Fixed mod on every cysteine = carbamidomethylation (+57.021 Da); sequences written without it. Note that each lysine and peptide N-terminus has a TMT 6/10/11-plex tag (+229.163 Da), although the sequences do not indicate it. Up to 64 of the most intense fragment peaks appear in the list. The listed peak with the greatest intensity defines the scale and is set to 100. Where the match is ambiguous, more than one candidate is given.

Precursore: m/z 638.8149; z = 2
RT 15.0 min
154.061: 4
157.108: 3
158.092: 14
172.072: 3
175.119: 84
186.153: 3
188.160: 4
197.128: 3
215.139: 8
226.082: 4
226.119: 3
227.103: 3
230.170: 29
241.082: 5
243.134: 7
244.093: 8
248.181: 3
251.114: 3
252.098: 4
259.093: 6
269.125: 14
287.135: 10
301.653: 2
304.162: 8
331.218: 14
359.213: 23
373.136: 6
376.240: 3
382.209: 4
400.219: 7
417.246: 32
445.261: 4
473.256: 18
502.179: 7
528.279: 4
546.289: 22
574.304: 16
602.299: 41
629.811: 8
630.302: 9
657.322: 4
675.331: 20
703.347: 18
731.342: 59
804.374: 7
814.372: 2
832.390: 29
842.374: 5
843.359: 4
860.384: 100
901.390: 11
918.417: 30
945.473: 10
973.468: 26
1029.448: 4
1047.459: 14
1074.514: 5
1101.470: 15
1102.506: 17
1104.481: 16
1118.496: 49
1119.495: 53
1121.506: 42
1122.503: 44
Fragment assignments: 175.119 y1; 304.162 y2; 417.246 y3; 546.289 y4; 675.331 y5; 804.374 y6; 918.417 y7; 359.213 b1; 473.256 b2; 602.299 b3; 731.342 b4; 860.384 b5; 973.468 b6; 1102.506 b7; 157.108 y1-H2O; 158.092 y1-NH3; 287.135 y2-NH3; 400.219 y3-NH3; 528.279 y4-H2O; 657.322 y5-H2O; 901.390 y7-NH3; 842.374 b5-H2O; 843.359 b5-NH3; 331.218 a1; 445.261 a2; 574.304 a3; 703.347 a4; 832.390 a5; 945.473 a6; 1074.514 a7; 629.811 prec-H2O(2+); 630.302 prec-NH3(2+); 215.139 internal EL-CO; 226.082 internal NE-H2O; 241.082 internal EE-H2O; 243.134 internal EL; 244.093 internal NE; 259.093 internal EE; 373.136 internal NEE; 502.179 internal NEEE; 230.170 tag ion
Sequence: ENEEELER, probability 99%
Modified residues: only the fixed ones | Formula: C49[13C]4H86N13[15N]O22 | Theoretical neutral mass: 1275.6146 Da | Precursor error: +0.5 ppm | Share of listed intensity explained: 72% | Bonds covered: 7 of 7 | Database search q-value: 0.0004 | Neutral mass: 1275.615 Da

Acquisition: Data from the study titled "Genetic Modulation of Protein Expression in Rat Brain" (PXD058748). Source organism: Rattus norvegicus. Recorded for this sample: material: whole brain. Protease used: trypsin. Measured on Orbitrap Fusion (HCD).